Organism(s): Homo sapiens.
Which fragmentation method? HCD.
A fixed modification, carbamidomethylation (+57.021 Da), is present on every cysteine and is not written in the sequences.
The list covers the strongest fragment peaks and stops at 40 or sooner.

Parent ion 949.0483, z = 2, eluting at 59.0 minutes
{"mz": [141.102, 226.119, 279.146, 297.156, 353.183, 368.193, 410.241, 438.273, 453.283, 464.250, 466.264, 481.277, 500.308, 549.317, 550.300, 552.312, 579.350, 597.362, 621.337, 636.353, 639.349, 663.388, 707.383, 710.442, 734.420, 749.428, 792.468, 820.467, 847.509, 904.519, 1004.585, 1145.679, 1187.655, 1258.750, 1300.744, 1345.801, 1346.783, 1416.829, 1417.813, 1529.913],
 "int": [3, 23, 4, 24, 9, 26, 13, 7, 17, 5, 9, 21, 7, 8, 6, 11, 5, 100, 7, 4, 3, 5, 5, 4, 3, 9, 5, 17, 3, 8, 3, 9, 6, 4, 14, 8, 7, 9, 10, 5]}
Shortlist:
  APQALASILQGHLPPSALL	high
PTMs: none; Formula: C87H145N23O24; Monoisotopic mass: 1896.0833 Da; Share of listed intensity explained: 82%; Backbone bonds with an ion: 11 of 18; Species: Homo sapiens; Precursor neutral mass: 1896.082 Da; Order not fixed by the main ion series: A1-Q3, L9-Q10, P15-L19
Fragment ions: a_2+ (141.102) | int(PQ) (226.119) | b_3-H2O+ (279.146) | b_3+ (297.156) | int(PPSA) (353.183) | b_4+ (368.193) | int(PQAL) (410.241) | a_5+ (453.283) | b_5-NH3+ (464.250) | int(PPSAL) (466.264) | b_5+ (481.277) | y_5+ (500.308) | b_6+ (552.312) | y_6-H2O+ (579.350) | y_6+ (597.362) | b_7-H2O+ (621.337) | b_7+ (639.349) | y_7+ (710.442) | b_8-H2O+ (734.420) | y_16-NH3++ (792.468) | y_8+ (847.509) | y_9+ (904.519) | y_11+ (1145.679) | b_12+ (1187.655) | y_12+ (1258.750) | b_13+ (1300.744) | y_13+ (1345.801) | y_14+ (1416.829) | y_15+ (1529.913)